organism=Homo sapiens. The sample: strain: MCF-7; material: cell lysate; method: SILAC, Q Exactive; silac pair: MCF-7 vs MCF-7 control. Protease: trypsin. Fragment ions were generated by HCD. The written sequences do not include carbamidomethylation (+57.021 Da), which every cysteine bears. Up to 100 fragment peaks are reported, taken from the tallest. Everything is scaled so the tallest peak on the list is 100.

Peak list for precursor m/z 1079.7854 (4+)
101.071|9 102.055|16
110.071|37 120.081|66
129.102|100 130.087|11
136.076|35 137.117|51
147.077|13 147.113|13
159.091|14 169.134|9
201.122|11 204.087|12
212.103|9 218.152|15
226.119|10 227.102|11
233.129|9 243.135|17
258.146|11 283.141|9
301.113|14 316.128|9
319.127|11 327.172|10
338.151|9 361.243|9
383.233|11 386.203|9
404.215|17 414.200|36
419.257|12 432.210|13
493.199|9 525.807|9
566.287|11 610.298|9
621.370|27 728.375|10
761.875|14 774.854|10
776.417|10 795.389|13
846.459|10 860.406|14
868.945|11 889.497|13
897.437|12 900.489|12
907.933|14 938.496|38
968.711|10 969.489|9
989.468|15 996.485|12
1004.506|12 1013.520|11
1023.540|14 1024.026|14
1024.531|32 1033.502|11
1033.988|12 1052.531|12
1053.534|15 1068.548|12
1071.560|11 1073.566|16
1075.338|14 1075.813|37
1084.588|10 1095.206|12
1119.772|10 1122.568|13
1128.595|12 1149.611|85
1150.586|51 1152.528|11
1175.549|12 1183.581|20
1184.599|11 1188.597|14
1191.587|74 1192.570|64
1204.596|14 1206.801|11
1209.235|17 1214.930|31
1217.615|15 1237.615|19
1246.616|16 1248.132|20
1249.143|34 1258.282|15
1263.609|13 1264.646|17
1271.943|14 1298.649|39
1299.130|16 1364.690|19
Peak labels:
y1: 147.113
y3: 361.243
y5: 621.370
y8: 938.496
y9: 1052.531
y10: 1149.611
y13(2+): 761.875
y20(2+): 1191.587
y21(2+): 1248.132
y22(2+): 1298.649
b4: 319.127
b5: 432.210
b8: 860.406
b9: 989.468
b11: 1204.596
y1-18: 129.102
y1-17: 130.087
y10-18(2+): 566.287
y11-17: 1246.616
b4-18: 301.113
b5-18: 414.200
a2: 147.077
a5: 404.215
int. SGL: 258.146
Q immonium: 101.071
E immonium: 102.055
H immonium: 110.071
F immonium: 120.081
Y immonium: 136.076
W immonium: 159.091
y9 isotope: 1053.534
Hits:
  SSSGLLEWESKSDALETLGFLNHYQMKNPNGPYPYTLK isolated at M+1 | 0.90
Modifications: none; Formula: C195H292N48O61S; Calculated monoisotopic mass: 4314.0943 Da; Backbone bonds with an ion: 15 of 37; Organism: Homo sapiens; Observed mass: 4315.112 Da (M+1 peak)